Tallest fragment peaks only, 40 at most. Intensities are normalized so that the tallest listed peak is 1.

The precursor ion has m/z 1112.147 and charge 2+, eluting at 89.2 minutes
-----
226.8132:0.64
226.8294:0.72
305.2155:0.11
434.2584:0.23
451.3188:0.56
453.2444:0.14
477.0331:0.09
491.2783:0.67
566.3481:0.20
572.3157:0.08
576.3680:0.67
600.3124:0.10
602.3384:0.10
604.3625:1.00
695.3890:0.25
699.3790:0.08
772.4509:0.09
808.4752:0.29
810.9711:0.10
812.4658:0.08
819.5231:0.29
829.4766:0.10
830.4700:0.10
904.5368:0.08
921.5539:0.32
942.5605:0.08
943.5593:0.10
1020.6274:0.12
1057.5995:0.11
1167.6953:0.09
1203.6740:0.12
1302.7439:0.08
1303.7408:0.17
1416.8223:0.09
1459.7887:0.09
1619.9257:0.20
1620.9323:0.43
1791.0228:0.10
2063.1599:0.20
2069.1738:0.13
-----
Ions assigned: y1 451.3188 | y2 566.3481 | y3 695.3890 | y4 808.4752 | y5 921.5539 | y6 1020.6274 | y7 1167.6953 | y12 1619.9257 | b1 434.2584 | b2 491.2783 | b3 604.3625 | b5 772.4509 | b6 829.4766 | b7 942.5605 | b9 1203.6740 | b10 1302.7439 | y5-NH3 904.5368 | a3 576.3680 | internal PAGLN 453.2444 | internal PAGLNF 600.3124 | whole tag 305.2155
Proposed peptides:
1. [TMTpro]-EGIPAGLNFVLLEDK[TMTpro] 0.99
Mods: a TMTpro tag on the N-terminus and a TMTpro tag on K15 | Elemental formula: C90[13C]14H169N19[15N]4O29 | Monoisotopic mass: 2222.2808 Da | Intensity explained: 60% | Backbone bonds with an ion: 13 of 14 | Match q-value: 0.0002 | Protein: NADP-dependent malic enzyme (B9G79_09885, A0A1Z3N8R4) | Protein's organism: Bdellovibrio bacteriovorus | Stretches of unproven order: P4-A5

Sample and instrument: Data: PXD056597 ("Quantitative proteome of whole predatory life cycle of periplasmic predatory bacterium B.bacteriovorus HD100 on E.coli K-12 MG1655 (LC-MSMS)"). The analysed material came from Bdellovibrio bacteriovorus HD100. The sample: strain: HD100 and K-12 MG1655; material: cell pellet; genotype: wild type; medium: Ca/HEPES buffer. Proteins were digested with trypsin. MS/MS acquired on Orbitrap Fusion Lumos.